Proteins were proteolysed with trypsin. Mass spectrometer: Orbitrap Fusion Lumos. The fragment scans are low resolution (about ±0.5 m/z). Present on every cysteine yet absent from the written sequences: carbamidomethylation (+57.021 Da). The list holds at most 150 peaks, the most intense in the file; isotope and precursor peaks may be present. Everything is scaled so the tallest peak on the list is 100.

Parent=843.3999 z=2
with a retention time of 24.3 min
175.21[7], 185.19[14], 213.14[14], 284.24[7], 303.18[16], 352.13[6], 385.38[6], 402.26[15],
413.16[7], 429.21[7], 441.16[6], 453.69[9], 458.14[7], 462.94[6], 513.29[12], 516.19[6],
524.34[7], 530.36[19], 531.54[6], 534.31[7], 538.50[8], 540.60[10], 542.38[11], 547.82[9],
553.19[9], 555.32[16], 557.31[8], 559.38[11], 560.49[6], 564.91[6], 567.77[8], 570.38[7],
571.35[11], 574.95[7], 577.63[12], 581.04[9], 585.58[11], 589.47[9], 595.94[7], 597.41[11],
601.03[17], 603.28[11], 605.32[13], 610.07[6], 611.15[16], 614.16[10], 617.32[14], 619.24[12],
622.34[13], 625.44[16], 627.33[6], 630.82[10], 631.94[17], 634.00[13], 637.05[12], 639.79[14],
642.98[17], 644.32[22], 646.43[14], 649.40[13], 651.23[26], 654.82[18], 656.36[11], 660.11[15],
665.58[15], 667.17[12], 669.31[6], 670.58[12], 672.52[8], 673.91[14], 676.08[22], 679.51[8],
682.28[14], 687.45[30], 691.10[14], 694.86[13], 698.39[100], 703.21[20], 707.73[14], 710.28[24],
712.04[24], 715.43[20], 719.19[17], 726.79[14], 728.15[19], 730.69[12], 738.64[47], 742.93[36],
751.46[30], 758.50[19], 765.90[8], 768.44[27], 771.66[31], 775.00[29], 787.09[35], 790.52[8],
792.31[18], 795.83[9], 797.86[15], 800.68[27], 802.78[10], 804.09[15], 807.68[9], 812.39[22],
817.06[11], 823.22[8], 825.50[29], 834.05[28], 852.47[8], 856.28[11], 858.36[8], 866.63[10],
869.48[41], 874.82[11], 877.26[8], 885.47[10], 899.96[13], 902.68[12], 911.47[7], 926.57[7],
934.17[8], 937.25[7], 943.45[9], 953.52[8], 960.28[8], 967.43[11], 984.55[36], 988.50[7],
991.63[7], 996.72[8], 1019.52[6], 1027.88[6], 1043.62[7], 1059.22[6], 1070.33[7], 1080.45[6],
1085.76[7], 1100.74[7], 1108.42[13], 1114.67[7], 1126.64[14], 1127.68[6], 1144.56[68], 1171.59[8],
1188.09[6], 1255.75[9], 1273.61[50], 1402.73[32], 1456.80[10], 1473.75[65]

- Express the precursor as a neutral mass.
  1684.785 Da [(m/z − 1.00728) × 2].

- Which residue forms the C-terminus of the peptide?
  Arginine, R.

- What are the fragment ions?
  175.21 is y1, 185.19 is a2, 213.14 is b2, 284.24 is b3, 303.18 is y2, 402.26 is y3, 413.16 is b4, 513.29 is y4-NH3, 524.34 is b5-H2O, 530.36 is y4, 531.54 is y4 13C, 542.38 is b5, 698.39 is y6, 787.09 is y14²⁺, 812.39 is y7, 852.47 is y8-NH3, 869.48 is y8, 984.55 is y9, 988.50 is b9, 1144.56 is y10, 1273.61 is y11, 1402.73 is y12, 1473.75 is y13

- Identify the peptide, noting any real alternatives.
  IVAEECDGNPAQVQR, 0.99

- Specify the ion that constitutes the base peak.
  At m/z 698.39: y6, corresponding to the last 6 residues (PAQVQR), charge 1+.

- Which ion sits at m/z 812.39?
  The peak at m/z 812.39 is the ion y7, which here means the last 7 residues (NPAQVQR), charge 1+.